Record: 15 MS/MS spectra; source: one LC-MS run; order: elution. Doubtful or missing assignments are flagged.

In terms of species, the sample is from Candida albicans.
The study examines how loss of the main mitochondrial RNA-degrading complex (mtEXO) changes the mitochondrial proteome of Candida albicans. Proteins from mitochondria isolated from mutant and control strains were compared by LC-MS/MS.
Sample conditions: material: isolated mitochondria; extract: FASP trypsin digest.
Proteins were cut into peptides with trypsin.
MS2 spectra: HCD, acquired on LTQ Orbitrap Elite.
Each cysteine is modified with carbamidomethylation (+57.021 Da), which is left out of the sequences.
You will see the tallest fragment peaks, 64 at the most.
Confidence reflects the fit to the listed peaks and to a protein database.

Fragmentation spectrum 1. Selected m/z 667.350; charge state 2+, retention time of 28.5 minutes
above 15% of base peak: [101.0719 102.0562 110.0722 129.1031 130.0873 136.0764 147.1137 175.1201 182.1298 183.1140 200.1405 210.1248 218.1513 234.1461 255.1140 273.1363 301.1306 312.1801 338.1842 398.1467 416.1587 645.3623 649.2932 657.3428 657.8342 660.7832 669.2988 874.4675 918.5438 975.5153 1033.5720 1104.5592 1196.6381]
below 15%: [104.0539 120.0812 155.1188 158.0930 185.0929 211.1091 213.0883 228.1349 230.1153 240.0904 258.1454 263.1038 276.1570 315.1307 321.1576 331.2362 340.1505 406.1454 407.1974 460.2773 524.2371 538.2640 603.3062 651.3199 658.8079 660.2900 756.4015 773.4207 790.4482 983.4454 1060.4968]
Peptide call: QVETTQGQELAK at M+2
Est. probability: 0.99
Neutral mass: 1332.685 Da (M+2 peak)
Residues the ladder does not order: Q1-V2, G7-Q8
Peak assignments: a1 (101.07), Imm-E (102.06), y1-H2O (129.10), y1-NH3 (130.09), y1 (147.11), a2 (200.14), b2-H2O (210.12), b2-NH3 (211.11), y2 (218.15), b2 (228.13), internal GQE (315.13), y3 (331.24), b3-NH3 (340.15), y4 (460.28), y6 (645.36), prec-H2O 2+ (657.34), prec-NH3 2+ (657.83), y7 (773.42), y8 (874.47), y9 (975.52), b9-H2O (983.45), y10 (1104.56)

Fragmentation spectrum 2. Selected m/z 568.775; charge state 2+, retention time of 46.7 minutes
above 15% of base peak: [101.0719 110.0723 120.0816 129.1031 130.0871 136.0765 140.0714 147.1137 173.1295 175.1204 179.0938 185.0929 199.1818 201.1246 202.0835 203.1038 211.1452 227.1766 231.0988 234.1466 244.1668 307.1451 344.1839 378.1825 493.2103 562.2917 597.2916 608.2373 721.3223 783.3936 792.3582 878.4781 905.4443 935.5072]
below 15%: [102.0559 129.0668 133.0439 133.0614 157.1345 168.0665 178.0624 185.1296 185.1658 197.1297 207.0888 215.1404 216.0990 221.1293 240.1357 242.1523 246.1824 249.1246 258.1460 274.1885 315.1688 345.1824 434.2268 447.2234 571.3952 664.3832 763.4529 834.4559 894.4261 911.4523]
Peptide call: TELAIDDACK at M+1
Est. probability: 0.99
Neutral mass: 1135.535 Da (M+1 peak)
Residues the ladder does not order: T1-E2
Peak assignments: Imm-E (102.06), y1-H2O (129.10), y1-NH3 (130.09), Imm-C(cam) (133.04), y1 (147.11), a2 (203.10), b2 (231.10), y2 (307.15), b3 (344.18), y3 (378.18), y4 (493.21), y5 (608.24), y6 (721.32), y7 (792.36), y8 (905.44)

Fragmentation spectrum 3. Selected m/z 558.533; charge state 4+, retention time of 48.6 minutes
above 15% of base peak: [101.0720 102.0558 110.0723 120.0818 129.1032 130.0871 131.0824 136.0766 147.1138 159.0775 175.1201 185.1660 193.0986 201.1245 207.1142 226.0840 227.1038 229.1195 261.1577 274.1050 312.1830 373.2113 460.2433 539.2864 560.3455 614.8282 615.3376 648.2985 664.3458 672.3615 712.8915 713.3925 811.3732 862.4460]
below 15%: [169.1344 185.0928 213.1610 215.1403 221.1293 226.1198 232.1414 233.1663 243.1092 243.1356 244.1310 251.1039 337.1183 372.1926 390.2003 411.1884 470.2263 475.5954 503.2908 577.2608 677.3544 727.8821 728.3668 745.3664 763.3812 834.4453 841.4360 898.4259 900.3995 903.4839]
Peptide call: SADLENQQPQDHHLIIENK at M+2
Est. probability: 0.90
Neutral mass: 2230.103 Da (M+2 peak)
Residues the ladder does not order: S1-A2, L4-Q8, P9-I15
Peak assignments: Imm-Q (101.07), Imm-E (102.06), Imm-H (110.07), y1-H2O (129.10), y1-NH3 (130.09), y2 2+ (131.08), y1 (147.11), b2 (159.08), y2-NH3 (244.13), y2 (261.16), b3 (274.11), y3-H2O (372.19), y3 (390.20), y4 (503.29), y10-H2O 2+ (614.83), y11 2+ (672.36), y12-NH3 2+ (727.88)

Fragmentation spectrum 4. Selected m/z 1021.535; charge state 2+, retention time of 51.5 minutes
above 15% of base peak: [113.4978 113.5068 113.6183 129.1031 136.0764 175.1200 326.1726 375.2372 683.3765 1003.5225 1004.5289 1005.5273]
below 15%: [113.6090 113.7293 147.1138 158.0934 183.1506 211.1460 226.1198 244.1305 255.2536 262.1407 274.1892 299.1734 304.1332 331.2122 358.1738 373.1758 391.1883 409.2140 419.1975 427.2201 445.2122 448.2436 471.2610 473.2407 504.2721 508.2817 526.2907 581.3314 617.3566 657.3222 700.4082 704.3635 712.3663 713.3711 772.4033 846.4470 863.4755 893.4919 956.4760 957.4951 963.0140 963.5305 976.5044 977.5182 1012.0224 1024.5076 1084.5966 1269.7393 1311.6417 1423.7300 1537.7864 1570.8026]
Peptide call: DKNIGEN(+0.98)GKPEQIIIEDK at M+1
Est. probability: 0.70
Runners-up: DKNIGENGKPEQIIIEDK at M+2 (confidence 0.20)
Neutral mass: 2041.055 Da (M+1 peak)
Peak assignments under the best match: y1-H2O (129.10), y1 (147.11), b2-H2O (226.12), b2 (244.13), y2 (262.14), b3 (358.17), y3-H2O (373.18), y3 (391.19), b4 (471.26), y4 (504.27), y5 (617.36), b6 (657.32), y17 2+ (963.53), prec-H2O 2+ (1012.02), y9 (1084.60), y11 (1269.74), b12 (1311.64), b14 (1537.79), y14 (1570.80)

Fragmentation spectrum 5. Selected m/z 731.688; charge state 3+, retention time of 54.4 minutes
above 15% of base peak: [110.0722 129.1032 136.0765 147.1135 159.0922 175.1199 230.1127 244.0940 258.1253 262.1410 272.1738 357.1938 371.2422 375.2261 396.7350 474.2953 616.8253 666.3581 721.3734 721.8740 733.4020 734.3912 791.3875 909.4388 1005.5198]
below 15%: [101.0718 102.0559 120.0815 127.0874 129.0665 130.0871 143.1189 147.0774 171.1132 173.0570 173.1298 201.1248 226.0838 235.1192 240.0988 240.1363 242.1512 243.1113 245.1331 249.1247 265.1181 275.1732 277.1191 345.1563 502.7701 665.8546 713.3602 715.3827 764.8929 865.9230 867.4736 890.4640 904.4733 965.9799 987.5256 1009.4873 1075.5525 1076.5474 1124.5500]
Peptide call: SSSISSDSRPIYMSAHDPVR at M+1
Est. probability: 0.90
Neutral mass: 2192.042 Da (M+1 peak)
Residues the ladder does not order: S6-D7, R9-D17, P18-V19
Peak assignments: Imm-H (110.07), Imm-Y (136.08), a2 (147.08), y1 (175.12), b3-H2O (244.09), y3 (371.24), y12 2+ (721.37), y12 2+ M+1 (721.87), y13 2+ (764.89), y15 2+ (865.92), y16 2+ (909.44), y17 2+ (965.98)

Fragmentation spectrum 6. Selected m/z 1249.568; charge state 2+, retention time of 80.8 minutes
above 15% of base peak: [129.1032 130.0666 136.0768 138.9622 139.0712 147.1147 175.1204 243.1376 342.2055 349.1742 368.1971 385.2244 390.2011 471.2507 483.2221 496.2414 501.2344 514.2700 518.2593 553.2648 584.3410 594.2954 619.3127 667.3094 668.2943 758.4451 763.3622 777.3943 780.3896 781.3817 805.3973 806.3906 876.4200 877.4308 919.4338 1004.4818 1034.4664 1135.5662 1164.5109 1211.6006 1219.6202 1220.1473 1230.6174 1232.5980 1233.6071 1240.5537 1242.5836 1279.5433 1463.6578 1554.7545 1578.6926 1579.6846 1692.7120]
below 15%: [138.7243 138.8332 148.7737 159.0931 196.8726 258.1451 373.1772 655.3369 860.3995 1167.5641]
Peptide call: RIDEQYAQCDALDNWTQNEK at M+1
Est. probability: 0.99
Neutral mass: 2497.121 Da (M+1 peak)
Residues the ladder does not order: R1-D3, Q5-Y6, A11-L12, N18-E19
Peak assignments: y1-H2O (129.10), Imm-Y (136.08), y1 (147.11), Imm-W (159.09), y2-H2O (258.15), b3-NH3 (368.20), y3-NH3 (373.18), b3 (385.22), y3 (390.20), y4-NH3 (501.23), b4 (514.27), y4 (518.26), y5 (619.31), y11 2+ (667.31), a6 (777.39), b6 (805.40), b7 (876.42), b7 M+1 (877.43), y7 (919.43), b8 (1004.48), y8 (1034.47), b9 (1164.51), prec-NH3 2+ (1240.55), b10 (1279.54), b12 (1463.66), b13 (1578.69), b13 M+1 (1579.68), b14 (1692.71)

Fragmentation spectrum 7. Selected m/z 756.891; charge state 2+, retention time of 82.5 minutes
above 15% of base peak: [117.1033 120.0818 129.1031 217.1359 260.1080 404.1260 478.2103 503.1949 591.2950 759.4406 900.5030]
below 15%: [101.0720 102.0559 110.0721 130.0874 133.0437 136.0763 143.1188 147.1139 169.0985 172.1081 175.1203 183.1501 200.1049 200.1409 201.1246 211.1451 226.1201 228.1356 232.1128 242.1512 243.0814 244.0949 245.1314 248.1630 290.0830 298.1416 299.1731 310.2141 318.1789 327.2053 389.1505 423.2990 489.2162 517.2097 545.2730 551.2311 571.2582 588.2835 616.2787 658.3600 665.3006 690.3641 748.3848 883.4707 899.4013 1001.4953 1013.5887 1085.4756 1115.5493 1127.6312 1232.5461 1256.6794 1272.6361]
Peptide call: QAVVNPSDTLFATK, carrying a sodium ion in place of a proton (+21.982 Da) at an undetermined site
Est. probability: 0.40
Neutral mass: 1511.767 Da
Peak assignments: a1 (101.07), Imm-F (120.08), y1-H2O (129.10), y1-NH3 (130.09), y1 (147.11), a2 (172.11), b2 (200.10), y2 (248.16), b3 (299.17), prec-NH3 2+ (748.38), y9 (1001.50), y10 (1115.55)

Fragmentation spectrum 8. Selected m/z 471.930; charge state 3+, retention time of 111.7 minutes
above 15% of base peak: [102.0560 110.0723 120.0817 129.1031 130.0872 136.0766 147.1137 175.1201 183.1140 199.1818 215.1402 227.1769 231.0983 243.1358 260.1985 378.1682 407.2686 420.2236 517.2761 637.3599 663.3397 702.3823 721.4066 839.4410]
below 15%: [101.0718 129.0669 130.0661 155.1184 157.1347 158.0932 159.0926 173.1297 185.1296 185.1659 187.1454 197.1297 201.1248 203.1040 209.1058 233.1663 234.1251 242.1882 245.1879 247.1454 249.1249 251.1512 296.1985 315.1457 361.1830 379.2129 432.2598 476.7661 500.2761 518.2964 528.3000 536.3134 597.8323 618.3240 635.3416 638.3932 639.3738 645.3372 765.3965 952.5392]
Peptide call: KLEEYLTEFIK at M+1
Est. probability: 0.99
Neutral mass: 1412.768 Da (M+1 peak)
Residues the ladder does not order: K1-L2
Peak assignments: Imm-E (102.06), Imm-F (120.08), y1-H2O (129.10), y1-NH3 (130.09), Imm-Y (136.08), y1 (147.11), b2 (242.19), y2 (260.20), internal TEF (378.17), y3 (407.27), b4 (500.28), y4-H2O (518.30), y4 (536.31), a5 (635.34), y5 (637.36), b5 (663.34)

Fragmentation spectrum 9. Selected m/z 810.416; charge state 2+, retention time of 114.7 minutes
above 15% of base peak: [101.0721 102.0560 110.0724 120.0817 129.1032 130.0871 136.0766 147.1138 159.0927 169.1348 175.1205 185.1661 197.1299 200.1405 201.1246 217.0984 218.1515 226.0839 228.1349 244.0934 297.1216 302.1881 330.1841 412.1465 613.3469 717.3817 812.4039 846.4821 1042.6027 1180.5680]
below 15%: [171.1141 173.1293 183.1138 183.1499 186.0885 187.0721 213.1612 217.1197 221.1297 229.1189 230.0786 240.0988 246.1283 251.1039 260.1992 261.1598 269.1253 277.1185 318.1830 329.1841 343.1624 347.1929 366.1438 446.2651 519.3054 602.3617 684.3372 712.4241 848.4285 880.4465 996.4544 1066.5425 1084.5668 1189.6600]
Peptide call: ENADFPVVEVCVLK at M+1
Est. probability: 0.99
Neutral mass: 1618.817 Da (M+1 peak)
Residues the ladder does not order: E1-N2, A3-D4, P6-V7, V8-V10, C11-V12
Peak assignments: a1 (102.06), Imm-F (120.08), y1-H2O (129.10), y1-NH3 (130.09), y1 (147.11), b2-H2O (226.08), b2 (244.09), y2 (260.20), b3-H2O (297.12), b4-H2O (412.15), y4 (519.31), y7 (846.48), y9 (1042.60), y10 (1189.66)

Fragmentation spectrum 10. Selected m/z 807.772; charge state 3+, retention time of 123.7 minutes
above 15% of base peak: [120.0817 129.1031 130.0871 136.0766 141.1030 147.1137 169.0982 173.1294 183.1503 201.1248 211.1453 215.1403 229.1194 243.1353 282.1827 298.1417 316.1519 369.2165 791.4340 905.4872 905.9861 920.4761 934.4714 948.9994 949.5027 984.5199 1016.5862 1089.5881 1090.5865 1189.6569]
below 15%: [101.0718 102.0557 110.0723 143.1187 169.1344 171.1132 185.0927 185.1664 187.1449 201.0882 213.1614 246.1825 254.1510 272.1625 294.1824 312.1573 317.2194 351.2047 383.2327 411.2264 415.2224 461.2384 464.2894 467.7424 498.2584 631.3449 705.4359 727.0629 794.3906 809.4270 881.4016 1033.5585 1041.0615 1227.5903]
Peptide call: IEPLASPSFGNYKPVDIQFAVK at M+1
Est. probability: 0.99
Neutral mass: 2420.294 Da (M+1 peak)
Residues the ladder does not order: I1-E2, P7-K13, P14-D16, I17-Q18
Peak assignments: Imm-Q (101.07), Imm-E (102.06), Imm-F (120.08), y1-H2O (129.10), y1-NH3 (130.09), Imm-Y (136.08), y1 (147.11), a2 (215.14), b2 (243.14), y2 (246.18), internal LAS-H2O (254.15), internal LAS (272.16), internal PLA (282.18), internal PVD (312.16), y3 (317.22), internal PLAS (369.22), internal EPLA (411.23), y4 (464.29), y6 (705.44), y16 2+ (905.49), y16 2+ M+1 (905.99), y17 2+ (949.00), y17 2+ M+1 (949.50), y18 2+ (984.52), y9 (1016.59), y19 2+ (1041.06), y20 2+ (1089.59)

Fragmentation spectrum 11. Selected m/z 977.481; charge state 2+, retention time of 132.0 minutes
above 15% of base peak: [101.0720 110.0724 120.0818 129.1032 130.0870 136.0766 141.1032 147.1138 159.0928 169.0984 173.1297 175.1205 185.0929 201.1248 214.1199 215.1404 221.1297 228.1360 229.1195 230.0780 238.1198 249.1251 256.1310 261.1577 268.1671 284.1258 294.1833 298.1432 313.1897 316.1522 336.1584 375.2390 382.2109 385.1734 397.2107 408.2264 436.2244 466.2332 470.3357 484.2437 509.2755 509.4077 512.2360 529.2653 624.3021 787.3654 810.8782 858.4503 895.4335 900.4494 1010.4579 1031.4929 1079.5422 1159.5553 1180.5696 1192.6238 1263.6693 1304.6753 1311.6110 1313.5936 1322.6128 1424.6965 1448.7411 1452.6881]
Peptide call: SLDNVIMGIDNQYDSLR at M+1
Est. probability: 0.99
Neutral mass: 1952.947 Da (M+1 peak)
Residues the ladder does not order: S1-L2, N4-V5, G8-I9, N11-D14, S15-L16
Peak assignments: Imm-Q (101.07), Imm-Y (136.08), a2 (173.13), y1 (175.12), b2 (201.12), b3-H2O (298.14), b3 (316.15), y3 (375.24), b5-NH3 (512.24), b5 (529.27), y7 (895.43), y8 (1010.46), y10 (1180.57), y11 (1311.61), y12 (1424.70)

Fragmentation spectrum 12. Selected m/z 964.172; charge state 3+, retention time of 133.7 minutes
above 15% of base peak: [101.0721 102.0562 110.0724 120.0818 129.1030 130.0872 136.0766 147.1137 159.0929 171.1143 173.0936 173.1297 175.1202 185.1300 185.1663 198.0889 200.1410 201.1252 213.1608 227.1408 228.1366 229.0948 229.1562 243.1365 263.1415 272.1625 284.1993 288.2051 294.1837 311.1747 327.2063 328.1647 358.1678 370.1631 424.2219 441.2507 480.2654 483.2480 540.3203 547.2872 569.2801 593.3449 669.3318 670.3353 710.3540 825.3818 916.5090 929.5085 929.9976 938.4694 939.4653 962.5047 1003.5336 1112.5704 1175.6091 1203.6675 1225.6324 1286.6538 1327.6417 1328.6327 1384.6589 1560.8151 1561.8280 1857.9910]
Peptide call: LVNNVSGSNFPTVDEISSLEELKEIR at M+1
Est. probability: 0.90
Neutral mass: 2889.494 Da (M+1 peak)
Residues the ladder does not order: L1-V2, S6-F10, P11-V13, D14-I16, S17-L19, E20-E24
Peak assignments: Imm-E (102.06), Imm-F (120.08), y1 (175.12), a2 (185.17), b2 (213.16), y2 (288.21), b3 (327.21), internal VNN (328.16), b4-NH3 (424.22), b4 (441.25), b5 (540.32), y7 (916.51), y16 2+ (929.51), y21 2+ (1175.61), y10 (1203.67), y13 (1560.82), y13 M+1 (1561.83), y16 (1857.99)

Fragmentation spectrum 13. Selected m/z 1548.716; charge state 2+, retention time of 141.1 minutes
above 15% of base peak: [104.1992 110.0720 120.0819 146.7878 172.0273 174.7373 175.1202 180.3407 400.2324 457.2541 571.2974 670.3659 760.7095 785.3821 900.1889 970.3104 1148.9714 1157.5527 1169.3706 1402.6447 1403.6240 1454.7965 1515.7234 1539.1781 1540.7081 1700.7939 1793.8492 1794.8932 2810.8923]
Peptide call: GLTSTSESEMSHFNALASSWWDVNGPQR at M+2
Est. probability: 0.90
Neutral mass: 3095.417 Da (M+2 peak)
Residues the ladder does not order: G1-A15, A17-S19, P26-Q27
Peak assignments: Imm-H (110.07), Imm-F (120.08), y1 (175.12), y3 (400.23), y4 (457.25), y5 (571.30), y6 (670.37), y7 (785.38), y9 (1157.55), y12 (1402.64), y25-NH3 2+ (1403.62), y13 (1515.72), prec-NH3 2+ (1539.18)

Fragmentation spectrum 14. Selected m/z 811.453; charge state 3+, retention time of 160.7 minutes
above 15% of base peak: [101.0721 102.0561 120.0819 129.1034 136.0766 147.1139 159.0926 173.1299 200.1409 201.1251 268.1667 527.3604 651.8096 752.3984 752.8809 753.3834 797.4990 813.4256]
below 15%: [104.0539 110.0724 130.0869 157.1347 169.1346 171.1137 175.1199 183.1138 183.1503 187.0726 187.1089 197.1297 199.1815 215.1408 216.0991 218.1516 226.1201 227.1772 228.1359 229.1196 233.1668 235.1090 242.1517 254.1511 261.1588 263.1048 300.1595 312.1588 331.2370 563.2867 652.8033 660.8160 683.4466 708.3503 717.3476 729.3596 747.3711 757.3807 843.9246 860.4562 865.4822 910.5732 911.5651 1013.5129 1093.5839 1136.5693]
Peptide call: IGEGSFGVIFEGTNIINGVPVAIK at M+1
Est. probability: 0.85
Neutral mass: 2431.337 Da (M+1 peak)
Residues the ladder does not order: I1-G2, G4-V8, F10-E11, G12-I15, G18-V19, P20-V21, A22-I23
Peak assignments: Imm-E (102.06), Imm-F (120.08), y1-H2O (129.10), y1-NH3 (130.09), y1 (147.11), b2 (171.11), internal GVP (254.15), internal PVA (268.17), b3 (300.16), y3 (331.24), y5 (527.36), y7 (683.45), b8-H2O (729.36), b8 (747.37), y8 (797.50), b9 (860.46), y9 (910.57), b11 (1136.57)

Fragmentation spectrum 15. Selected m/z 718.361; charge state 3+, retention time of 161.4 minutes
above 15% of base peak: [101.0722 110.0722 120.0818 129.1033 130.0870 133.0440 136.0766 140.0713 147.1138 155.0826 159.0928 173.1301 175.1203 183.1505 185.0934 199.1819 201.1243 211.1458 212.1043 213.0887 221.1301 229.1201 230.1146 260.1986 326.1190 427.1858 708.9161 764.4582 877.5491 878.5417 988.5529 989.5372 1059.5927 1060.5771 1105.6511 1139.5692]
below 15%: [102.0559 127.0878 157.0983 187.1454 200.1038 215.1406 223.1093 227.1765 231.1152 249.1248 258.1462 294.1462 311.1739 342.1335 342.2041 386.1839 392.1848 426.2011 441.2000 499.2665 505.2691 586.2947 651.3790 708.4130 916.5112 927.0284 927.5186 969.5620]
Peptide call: QAWLIDSAQPDEVLEYFK at M+1
Est. probability: 0.50
Neutral mass: 2152.061 Da (M+1 peak)
Peak assignments: a1 (101.07), Imm-E (102.06), Imm-F (120.08), y1-H2O (129.10), y1-NH3 (130.09), Imm-Y (136.08), y1 (147.11), Imm-W (159.09), b2 (200.10), internal PDE (342.13), internal LID (342.20), b3 (386.18), internal PDEV (441.20), b4 (499.27), internal VLEY (505.27), y4 (586.29), y9 (1139.57)